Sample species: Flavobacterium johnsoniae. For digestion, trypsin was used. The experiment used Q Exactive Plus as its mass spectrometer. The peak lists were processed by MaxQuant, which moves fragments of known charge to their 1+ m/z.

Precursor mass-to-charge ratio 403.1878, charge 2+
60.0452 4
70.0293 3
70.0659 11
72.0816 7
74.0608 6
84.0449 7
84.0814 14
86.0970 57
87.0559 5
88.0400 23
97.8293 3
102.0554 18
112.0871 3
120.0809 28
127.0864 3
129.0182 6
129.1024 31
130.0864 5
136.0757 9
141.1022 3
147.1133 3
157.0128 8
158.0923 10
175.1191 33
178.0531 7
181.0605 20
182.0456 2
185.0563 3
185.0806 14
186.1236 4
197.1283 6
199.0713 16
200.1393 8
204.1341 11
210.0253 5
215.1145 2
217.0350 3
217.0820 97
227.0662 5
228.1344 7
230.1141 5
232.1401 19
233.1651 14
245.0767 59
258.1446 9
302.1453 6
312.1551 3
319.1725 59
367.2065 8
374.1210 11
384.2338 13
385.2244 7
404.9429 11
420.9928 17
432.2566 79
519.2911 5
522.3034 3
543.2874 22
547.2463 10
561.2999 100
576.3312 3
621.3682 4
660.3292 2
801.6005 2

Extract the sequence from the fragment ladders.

Precursor: m/z 403.1878; charge: 2+; neutral mass: 804.361 Da.

y series, read from the C-terminus, beginning at water plus a proton (19.018):
y1 175.1191: +156.1013 = R
y2 232.1401: +57.0210 = G
y3 319.1725: +87.0324 = S
y4 432.2566: +113.0841 = L/I
y5 561.2999: +129.0433 = E
What remains between the final y ion and the whole peptide (MH+)? 244.07 = a gap (could be D + E, or M(+15.99) + P, in either order)

Series: b; read from: N-terminus; start: a proton (1.007):
b2 245.0767: +244.0694 = a gap (could be D + E, or M(+15.99) + P, in either order)
b3 374.1210: +129.0443 = E

Putting the steps together: <gap 244.0694>ELSGR. This is not a full sequence. L stands for leucine or isoleucine, which have the same mass.

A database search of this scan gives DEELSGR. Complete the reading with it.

DE weighs 244.070, for the gap of 244.0694.
Its calculated mass is 804.361 Da, and the precursor gives 804.361.

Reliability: 0.99
Labelled peaks: 561.2999 (y5), 217.0820 (a2), 432.2566 (y4), 245.0767 (b2), 319.1725 (y3), 86.0970 (Imm-L/I), 175.1191 (y1), 88.0400 (a1), 543.2874 (y5-18), 232.1401 (y2), 102.0554 (Imm-E), 374.1210 (b3), 158.0923 (y1-17), 258.1446 (internal-LSG), 84.0449 (Imm-E-18), 302.1453 (y3-17), 227.0662 (b2-18), 60.0452 (Imm-S), 112.0871 (Imm-R-17), 215.1145 (y2-17)